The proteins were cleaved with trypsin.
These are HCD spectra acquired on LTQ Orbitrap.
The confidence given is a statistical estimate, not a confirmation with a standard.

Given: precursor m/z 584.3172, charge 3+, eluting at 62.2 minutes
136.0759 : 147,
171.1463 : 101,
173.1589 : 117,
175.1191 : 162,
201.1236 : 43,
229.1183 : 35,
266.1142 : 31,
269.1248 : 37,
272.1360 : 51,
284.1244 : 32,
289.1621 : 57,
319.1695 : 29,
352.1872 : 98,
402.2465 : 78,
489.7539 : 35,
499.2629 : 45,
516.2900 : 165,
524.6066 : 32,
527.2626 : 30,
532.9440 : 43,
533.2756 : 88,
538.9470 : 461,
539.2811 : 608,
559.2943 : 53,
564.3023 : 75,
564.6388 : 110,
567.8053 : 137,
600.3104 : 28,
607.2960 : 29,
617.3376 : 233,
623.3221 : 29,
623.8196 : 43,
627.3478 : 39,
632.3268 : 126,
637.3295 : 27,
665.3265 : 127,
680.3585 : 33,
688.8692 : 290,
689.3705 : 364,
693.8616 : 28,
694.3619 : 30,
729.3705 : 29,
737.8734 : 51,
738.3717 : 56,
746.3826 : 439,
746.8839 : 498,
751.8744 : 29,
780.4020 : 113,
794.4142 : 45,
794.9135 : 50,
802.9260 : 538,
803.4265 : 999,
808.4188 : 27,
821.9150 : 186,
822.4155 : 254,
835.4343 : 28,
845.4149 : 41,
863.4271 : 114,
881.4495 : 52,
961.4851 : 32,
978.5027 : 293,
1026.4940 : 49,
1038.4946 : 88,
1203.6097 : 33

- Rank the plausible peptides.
  (+32.06)-NLDIERPTYTNLNR
Assignment confidence: 0.90
Alternatives: none found

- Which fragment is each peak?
  136.0759 -> immonium Y | 175.1191 -> y1+ | 201.1236 -> int. LD-CO | 229.1183 -> int. LD | 272.1360 -> y2-NH3+ | 289.1621 -> y2+ | 402.2465 -> y3+ | 489.7539 -> y8++ | 499.2629 -> y4-NH3+ | 516.2900 -> y4+ | 559.2943 -> b9-NH3++ | 567.8053 -> b9++ | 623.3221 -> y10-H2O++ | 623.8196 -> y10-NH3++ | 632.3268 -> y10++ | 680.3585 -> y11-NH3++ | 688.8692 -> y11++ | 689.3705 -> y11++ M+1 | 737.8734 -> y12-NH3++ | 738.3717 -> y12-NH3++ M+1 | 746.3826 -> y12++ | 746.8839 -> y12++ M+1 | 780.4020 -> y6+ | 794.4142 -> y13-NH3++ | 794.9135 -> y13-NH3++ M+1 | 802.9260 -> y13++ | 803.4265 -> y13++ M+1 | 881.4495 -> y7+ | 978.5027 -> y8+

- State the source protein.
  Tubulin alpha-1A chain (Tuba1a, P68369), residues 216 to 229; it is shared, with other genes numbering 7.

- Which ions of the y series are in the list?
  y1, y2, y3, y4, y6, y7, y8, y10, y11, y12 and y13.

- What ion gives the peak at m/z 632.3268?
  m/z 632.3268 is due to y10++, that is, the last 10 residues (ERPTYTNLNR), charge 2+.

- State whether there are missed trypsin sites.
  No site was missed.